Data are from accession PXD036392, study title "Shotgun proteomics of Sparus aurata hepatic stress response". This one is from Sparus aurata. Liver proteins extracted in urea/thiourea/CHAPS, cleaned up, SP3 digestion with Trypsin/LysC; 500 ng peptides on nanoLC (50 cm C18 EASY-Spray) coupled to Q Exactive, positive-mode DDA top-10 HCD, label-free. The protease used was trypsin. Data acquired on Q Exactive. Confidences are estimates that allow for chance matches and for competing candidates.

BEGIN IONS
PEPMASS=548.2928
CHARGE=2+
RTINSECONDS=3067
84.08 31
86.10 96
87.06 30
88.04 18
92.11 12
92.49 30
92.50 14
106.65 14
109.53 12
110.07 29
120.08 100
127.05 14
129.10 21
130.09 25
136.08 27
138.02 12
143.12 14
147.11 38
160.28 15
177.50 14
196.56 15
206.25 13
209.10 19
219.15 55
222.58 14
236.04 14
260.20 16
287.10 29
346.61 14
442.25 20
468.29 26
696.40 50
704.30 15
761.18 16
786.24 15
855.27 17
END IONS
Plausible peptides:
* DGNIDLAHLK (confidence 0.99)
PTMs: none
Formula: C47H78N14O16
Monoisotopic mass: 1094.5720 Da
Precursor mass error: -0.9 ppm
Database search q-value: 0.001
Neutral mass: 1094.571 Da
Order not fixed by the main ion series: D1-N3, D5-L6, A7-H8
Fragment annotation:
84.08: imm. K-NH3
86.10: imm. L/I
87.06: imm. N
88.04: a1
110.07: imm. H
129.10: y1-H2O
130.09: y1-NH3
147.11: y1
260.20: y2
287.10: b3
468.29: y4
696.40: y6